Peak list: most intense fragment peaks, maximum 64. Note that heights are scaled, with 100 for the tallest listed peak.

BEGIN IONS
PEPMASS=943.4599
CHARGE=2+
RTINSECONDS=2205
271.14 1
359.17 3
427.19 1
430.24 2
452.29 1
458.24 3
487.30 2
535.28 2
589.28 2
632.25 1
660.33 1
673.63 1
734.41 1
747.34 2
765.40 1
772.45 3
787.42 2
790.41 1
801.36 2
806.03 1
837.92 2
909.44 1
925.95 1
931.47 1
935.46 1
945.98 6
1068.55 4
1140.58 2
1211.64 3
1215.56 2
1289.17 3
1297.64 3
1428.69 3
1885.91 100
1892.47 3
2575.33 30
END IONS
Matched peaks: b3+ = 359.17; b4+ = 458.24; y4+ = 487.30; b5+ = 589.28; b7+ = 747.34; b8-NH3+ = 801.36; y15++ = 837.92; y8+ = 931.47; y9+ = 1068.55; y12+ = 1297.64; y13+ = 1428.69; p+ = 1885.91
ID: PNFVMSAAHC(cam)VANVNVR [very likely]
Mods: carbamidomethylation on C10 | Elemental formula: C80H128N26O23S2 | Monoisotopic mass: 1884.9087 Da | Precursor error: -1.8 ppm | Share of listed intensity explained: 64% | Bond coverage: 8 of 16 | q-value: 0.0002 | Organism: Homo sapiens | Precursor neutral mass: 1884.905 Da | Order taken from the database: P1-N2, S6-A7, C10-N13, V14-R17

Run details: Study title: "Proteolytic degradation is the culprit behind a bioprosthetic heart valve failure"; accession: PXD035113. The specimen is from Homo sapiens. The study asks which factors drive structural valve deterioration of bioprosthetic heart valves fixed with ethylene glycol diglycidyl ether (EGDE) instead of glutaraldehyde. Proteomes of EGDE-treated bioprosthetic valves explanted because of structural valve deterioration were compared with native aortic valves excised for calcific aortic valve disease. The proteins had been digested by trypsin. Run on maXis.